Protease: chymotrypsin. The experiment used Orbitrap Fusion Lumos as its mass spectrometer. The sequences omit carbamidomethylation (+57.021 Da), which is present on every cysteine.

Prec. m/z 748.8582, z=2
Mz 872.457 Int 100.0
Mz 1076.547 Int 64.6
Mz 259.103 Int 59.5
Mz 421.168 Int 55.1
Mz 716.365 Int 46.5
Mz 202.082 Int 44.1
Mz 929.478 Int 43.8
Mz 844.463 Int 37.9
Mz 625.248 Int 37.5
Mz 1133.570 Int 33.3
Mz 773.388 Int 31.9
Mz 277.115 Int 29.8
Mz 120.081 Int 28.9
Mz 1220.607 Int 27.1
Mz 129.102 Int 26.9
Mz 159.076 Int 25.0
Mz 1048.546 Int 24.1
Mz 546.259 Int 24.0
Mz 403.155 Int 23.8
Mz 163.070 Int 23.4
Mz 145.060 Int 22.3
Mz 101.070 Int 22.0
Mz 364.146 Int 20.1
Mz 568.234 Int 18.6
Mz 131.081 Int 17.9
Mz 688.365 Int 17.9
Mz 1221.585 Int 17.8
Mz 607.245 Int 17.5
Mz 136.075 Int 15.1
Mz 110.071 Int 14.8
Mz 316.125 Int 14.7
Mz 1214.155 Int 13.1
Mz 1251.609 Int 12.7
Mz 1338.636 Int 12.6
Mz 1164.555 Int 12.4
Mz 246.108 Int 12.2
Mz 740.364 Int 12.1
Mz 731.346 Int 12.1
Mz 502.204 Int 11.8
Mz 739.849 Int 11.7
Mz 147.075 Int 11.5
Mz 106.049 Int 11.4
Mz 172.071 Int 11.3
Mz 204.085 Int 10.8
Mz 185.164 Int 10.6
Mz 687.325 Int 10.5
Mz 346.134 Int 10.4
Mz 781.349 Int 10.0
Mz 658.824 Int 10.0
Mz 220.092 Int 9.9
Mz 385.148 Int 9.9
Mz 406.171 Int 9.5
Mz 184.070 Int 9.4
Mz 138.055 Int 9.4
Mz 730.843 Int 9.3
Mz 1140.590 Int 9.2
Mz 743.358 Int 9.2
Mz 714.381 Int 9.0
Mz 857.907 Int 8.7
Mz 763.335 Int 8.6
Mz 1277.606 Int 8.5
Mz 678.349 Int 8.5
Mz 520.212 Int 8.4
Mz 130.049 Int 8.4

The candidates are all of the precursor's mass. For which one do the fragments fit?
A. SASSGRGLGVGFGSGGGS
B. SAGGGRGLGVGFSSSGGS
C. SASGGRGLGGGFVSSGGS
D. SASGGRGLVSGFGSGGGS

SASSGRGLGVGFGSGGGS (A).

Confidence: 0.99
Peak annotations: 106.049 -> y_1; 120.081 -> Imm-F; 131.081 -> a_2; 145.060 -> y_2-H2O; 159.076 -> b_2; 163.070 -> y_2; 172.071 -> internal GGG; 202.082 -> y_3-H2O; 220.092 -> y_3; 246.108 -> b_3; 259.103 -> y_4-H2O; 277.115 -> y_4; 346.134 -> y_5-H2O; 364.146 -> y_5; 403.155 -> y_6-H2O; 421.168 -> y_6; 546.259 -> b_6; 568.234 -> y_7; 607.245 -> y_8-H2O; 625.248 -> y_8; 658.824 -> b_16-H2O 2+; 687.325 -> b_17-H2O 2+; 716.365 -> b_8; 739.849 -> precursor-H2O 2+; 763.335 -> y_10-H2O; 773.388 -> b_9; 781.349 -> y_10; 844.463 -> a_10; 872.457 -> b_10; 929.478 -> b_11; 1048.546 -> a_12; 1076.547 -> b_12; 1133.570 -> b_13; 1220.607 -> b_14; 1251.609 -> y_15; 1277.606 -> b_15; 1338.636 -> y_16